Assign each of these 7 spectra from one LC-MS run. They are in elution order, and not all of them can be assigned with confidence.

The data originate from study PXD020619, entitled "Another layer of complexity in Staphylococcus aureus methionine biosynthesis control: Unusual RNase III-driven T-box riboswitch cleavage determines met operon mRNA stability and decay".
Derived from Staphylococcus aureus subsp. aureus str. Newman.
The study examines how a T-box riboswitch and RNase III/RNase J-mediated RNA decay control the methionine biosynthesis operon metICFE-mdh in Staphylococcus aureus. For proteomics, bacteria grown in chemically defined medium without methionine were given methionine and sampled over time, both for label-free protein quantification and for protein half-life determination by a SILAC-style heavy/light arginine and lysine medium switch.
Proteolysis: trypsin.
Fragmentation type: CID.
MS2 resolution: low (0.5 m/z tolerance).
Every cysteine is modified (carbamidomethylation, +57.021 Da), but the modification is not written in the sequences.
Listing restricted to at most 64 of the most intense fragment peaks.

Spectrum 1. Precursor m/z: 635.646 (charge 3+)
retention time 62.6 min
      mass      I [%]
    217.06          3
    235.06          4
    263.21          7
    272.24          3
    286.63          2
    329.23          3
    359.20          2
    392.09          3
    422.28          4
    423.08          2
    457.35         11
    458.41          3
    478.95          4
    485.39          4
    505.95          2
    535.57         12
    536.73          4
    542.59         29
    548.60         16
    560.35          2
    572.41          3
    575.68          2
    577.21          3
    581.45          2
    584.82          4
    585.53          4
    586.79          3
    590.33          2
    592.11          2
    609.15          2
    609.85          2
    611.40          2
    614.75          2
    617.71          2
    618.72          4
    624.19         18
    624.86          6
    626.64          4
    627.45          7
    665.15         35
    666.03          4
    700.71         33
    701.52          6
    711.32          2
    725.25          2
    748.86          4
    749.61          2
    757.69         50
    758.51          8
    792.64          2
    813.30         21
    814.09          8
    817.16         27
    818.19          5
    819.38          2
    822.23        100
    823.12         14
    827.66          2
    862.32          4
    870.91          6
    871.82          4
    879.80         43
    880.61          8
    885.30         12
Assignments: 272.24 is y(2); 329.23 is y(3); 457.35 is y(4); 572.41 is y(5); 478.95 is y(8)^2+; 535.57 is y(9)^2+; 584.82 is y(10)^2+; 665.15 is y(11)^2+; 700.71 is y(12)^2+; 757.69 is y(13)^2+; 822.23 is y(14)^2+; 548.60 is y(14)^3+; 879.80 is y(15)^2+; 263.21 is b(2); 392.09 is b(3); 577.21 is b(5); 817.16 is b(14)^2+; 235.06 is a(2); 813.30 is y(14)-18^2+ or y(14)-17^2+; 458.41 is y(4) isotope
Best hit: FDENACVIIRDDKGPR
Confidence: 99%

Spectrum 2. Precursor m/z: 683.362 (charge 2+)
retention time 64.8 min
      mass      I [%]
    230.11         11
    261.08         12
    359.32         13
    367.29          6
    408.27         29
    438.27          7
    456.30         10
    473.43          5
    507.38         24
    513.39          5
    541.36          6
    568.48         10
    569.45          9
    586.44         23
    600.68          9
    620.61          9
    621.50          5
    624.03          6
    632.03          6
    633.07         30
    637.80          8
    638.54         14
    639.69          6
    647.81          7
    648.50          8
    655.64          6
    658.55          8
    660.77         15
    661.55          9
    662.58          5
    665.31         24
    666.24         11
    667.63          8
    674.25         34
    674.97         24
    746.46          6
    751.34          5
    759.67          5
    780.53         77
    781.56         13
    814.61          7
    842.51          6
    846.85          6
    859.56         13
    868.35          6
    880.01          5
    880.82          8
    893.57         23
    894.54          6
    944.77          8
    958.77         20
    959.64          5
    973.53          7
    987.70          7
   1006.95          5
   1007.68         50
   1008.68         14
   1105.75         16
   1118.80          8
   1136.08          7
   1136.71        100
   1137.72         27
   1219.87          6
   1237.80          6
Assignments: 408.27 is y(4); 507.38 is y(5); 620.61 is y(6); 780.53 is y(7); 893.57 is y(8); 1007.68 is y(9); 1136.71 is y(10); 633.07 is y(11)^2+; 359.32 is b(3); 473.43 is b(4); 586.44 is b(5); 746.46 is b(6); 859.56 is b(7); 1105.75 is b(9); 1219.87 is b(11); 1118.80 is y(10)-18; 456.30 is b(4)-17; 568.48 is b(5)-18; 842.51 is b(7)-17; 674.25 is precursor-18^2+; 781.56 is y(7) isotope; 894.54 is y(8) isotope; 1008.68 is y(9) isotope; 1137.72 is y(10) isotope
Best hit: TKENICIVFGGK
Confidence: 99%

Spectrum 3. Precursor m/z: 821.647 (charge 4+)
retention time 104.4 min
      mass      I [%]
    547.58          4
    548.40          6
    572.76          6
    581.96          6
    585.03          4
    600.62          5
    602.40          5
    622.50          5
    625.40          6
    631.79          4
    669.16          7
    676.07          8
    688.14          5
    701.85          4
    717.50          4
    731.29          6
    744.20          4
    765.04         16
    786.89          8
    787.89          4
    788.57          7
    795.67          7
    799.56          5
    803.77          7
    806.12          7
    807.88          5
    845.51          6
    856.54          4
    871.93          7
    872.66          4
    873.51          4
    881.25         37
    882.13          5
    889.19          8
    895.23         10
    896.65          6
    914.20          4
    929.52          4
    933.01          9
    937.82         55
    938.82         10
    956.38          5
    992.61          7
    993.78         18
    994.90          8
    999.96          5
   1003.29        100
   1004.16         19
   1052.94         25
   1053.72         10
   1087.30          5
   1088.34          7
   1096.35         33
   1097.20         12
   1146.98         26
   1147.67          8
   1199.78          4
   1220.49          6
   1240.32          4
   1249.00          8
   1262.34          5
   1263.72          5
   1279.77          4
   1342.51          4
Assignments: 548.40 is y(5); 1263.72 is y(11); 676.07 is y(12)^2+; 881.25 is y(16)^2+; 937.82 is y(17)^2+; 1003.29 is y(18)^2+; 1052.94 is y(19)^2+; 1096.35 is y(20)^2+; 1146.98 is y(21)^2+; 765.04 is y(21)^3+; 1249.00 is y(23)^2+; 895.23 is y(25)^3+; 602.40 is b(5); 845.51 is b(8)
Best hit: CKEAIDAGFTSVMIDASHSPFEENVATTKK
Confidence: 99%

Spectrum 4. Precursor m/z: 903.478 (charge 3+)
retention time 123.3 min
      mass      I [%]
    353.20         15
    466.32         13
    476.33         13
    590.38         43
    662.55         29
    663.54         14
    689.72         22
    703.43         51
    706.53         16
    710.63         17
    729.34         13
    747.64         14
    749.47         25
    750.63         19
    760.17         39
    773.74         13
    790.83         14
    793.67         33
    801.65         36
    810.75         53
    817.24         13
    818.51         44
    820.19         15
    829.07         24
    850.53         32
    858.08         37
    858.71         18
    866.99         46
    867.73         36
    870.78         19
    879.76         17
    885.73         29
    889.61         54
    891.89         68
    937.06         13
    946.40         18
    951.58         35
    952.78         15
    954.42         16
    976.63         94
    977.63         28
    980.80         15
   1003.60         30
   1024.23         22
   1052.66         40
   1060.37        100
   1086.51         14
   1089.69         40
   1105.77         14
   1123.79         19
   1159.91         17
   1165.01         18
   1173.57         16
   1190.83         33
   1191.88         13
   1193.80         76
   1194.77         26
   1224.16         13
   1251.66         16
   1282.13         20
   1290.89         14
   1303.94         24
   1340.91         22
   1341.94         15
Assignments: 590.38 is y(5); 818.51 is y(7); 889.61 is y(8); 976.63 is y(9); 1089.69 is y(10); 1190.83 is y(11); 1303.94 is y(12); 1290.89 is y(24)^2+; 760.17 is b(14)^2+; 810.75 is b(15)^2+; 866.99 is b(16)^2+; 946.40 is b(18)^2+; 1003.60 is b(19)^2+; 1060.37 is b(20)^2+; 476.33 is y(4)-17; 801.65 is b(15)-18^2+; 858.08 is b(16)-18^2+; 937.06 is b(18)-18^2+; 703.43 is y(6) or b(13)^2+; 977.63 is y(9) isotope; 1191.88 is y(11) isotope
Best hit: KFNSDASKEEGIVLTISADLPFAQK
Confidence: 99%

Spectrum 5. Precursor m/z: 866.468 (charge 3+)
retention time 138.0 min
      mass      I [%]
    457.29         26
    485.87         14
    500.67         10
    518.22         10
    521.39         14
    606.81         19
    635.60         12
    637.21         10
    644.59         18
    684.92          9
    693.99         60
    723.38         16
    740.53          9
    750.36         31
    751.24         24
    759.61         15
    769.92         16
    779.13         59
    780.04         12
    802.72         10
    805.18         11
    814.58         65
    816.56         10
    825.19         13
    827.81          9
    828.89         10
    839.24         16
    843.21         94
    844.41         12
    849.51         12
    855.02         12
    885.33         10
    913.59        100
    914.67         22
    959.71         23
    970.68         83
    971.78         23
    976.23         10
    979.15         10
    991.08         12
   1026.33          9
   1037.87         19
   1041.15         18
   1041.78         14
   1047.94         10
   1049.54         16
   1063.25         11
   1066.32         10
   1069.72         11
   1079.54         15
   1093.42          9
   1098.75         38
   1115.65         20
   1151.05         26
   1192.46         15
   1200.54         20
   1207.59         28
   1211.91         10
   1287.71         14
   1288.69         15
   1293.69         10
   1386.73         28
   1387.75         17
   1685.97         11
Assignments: nothing assigned
Best hit: not identified

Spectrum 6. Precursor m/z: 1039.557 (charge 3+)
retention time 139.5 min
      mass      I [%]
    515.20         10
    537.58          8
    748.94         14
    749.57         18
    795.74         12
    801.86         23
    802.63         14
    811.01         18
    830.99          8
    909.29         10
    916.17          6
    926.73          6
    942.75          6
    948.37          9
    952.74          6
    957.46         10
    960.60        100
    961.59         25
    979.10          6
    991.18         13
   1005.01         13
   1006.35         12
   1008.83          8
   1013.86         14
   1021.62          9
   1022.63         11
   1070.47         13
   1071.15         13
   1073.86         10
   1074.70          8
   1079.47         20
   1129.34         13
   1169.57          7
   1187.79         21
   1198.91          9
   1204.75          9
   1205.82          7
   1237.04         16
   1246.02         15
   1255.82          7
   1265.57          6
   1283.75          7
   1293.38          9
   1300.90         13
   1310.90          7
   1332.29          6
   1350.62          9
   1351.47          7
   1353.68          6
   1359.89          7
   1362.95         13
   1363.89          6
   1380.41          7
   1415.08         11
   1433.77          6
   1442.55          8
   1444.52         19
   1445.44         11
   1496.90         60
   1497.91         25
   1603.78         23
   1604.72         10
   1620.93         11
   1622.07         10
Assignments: 960.60 is y(9); 1073.86 is y(10); 537.58 is y(10)^2+; 1187.79 is y(11); 1300.90 is y(12); 1496.90 is y(14); 748.94 is y(14)^2+; 926.73 is y(17)^2+; 991.18 is y(18)^2+; 1129.34 is y(20)^2+; 1237.04 is y(22)^2+; 1293.38 is y(23)^2+; 1350.62 is y(24)^2+; 1415.08 is y(25)^2+; 1265.57 is b(10); 1620.93 is b(13); 811.01 is b(13)^2+; 909.29 is b(15)^2+; 1022.63 is b(17)^2+; 1079.47 is b(18)^2+; 942.75 is y(9)-18; 1283.75 is y(12)-17; 515.20 is b(4)-17; 961.59 is y(9) isotope; 1074.70 is y(10) isotope; 1497.91 is y(14) isotope; 1622.07 is b(13) isotope
Best hit: QCQDISQYIENKIPVINIPVGYVANLK
Confidence: 99%

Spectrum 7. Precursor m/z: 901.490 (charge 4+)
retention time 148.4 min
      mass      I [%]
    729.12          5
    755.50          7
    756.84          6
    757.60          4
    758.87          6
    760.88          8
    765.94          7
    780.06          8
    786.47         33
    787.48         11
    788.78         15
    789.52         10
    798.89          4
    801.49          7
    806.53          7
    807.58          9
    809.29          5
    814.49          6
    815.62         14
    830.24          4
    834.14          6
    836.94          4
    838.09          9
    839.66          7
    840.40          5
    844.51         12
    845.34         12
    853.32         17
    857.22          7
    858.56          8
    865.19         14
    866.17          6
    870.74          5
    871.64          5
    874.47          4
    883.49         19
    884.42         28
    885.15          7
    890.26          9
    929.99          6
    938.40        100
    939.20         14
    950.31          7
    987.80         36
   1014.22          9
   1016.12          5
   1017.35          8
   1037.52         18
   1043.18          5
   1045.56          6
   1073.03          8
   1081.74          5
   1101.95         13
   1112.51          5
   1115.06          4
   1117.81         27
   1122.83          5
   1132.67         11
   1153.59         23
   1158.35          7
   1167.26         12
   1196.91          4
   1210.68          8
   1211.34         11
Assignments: 814.49 is y(8); 938.40 is y(18)^2+; 987.80 is y(19)^2+; 755.50 is b(7); 865.19 is b(16)^2+; 1014.22 is b(19)^2+; 815.62 is b(15)^2+ or y(23)-18^3+; 1037.52 is y(10)-18 or y(20)^2+; 1101.95 is y(21)^2+ or y(31)^3+
Best hit: ALDKDIVGSIEFLEVVGLQGSTYLLKGPNGENVK
Confidence: 90%